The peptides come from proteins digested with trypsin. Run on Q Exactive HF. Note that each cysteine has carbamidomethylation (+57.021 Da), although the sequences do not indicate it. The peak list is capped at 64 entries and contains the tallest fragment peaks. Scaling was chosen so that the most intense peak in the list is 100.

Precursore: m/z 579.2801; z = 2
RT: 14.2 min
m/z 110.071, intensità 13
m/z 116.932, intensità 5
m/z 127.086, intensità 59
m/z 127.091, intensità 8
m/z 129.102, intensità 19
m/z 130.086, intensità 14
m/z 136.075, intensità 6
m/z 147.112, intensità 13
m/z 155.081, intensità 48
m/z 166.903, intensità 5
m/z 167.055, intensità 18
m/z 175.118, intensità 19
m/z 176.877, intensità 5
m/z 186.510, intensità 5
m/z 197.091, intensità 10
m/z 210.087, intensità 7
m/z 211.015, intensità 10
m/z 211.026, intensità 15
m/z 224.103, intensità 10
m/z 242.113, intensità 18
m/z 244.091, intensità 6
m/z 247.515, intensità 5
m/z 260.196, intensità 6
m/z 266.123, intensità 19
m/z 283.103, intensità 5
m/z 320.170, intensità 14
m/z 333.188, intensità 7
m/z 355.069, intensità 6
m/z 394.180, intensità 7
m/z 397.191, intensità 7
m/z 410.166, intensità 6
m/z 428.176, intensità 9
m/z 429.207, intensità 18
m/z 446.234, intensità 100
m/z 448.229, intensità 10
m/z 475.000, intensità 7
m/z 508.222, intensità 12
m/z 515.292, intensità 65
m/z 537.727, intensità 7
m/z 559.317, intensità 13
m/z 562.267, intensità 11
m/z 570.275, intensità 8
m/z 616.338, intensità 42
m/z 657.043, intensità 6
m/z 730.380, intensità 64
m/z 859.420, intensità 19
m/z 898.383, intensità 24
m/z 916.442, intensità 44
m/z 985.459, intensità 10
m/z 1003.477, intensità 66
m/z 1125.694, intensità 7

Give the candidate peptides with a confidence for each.
GPSGENGLP[Oxidation]GTR
Confidence: 0.90

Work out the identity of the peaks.
a2 127.09; b2 155.08; y1 175.12; b3-H2O 224.10; b3 242.11; EN internal 244.09; y3 333.19; b5-H2O 410.17; b5 428.18; y4-NH3 429.21; y4 446.23; y5 559.32; parent-H2O²⁺ 570.28; y6 616.34; y7 730.38; y8 859.42; y9 916.44; y10-H2O 985.46; y10 1003.48

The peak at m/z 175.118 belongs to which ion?
The peak at m/z 175.118 is the ion y1, which here means the last residue (R), charge 1+.

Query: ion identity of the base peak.
Identity of m/z 446.234: y4 - the last 4 residues (PGTR), charge 1+.

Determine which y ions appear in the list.
y1, y3, y4, y5, y6, y7, y8, y9 and y10.

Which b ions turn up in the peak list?
b2, b3 and b5.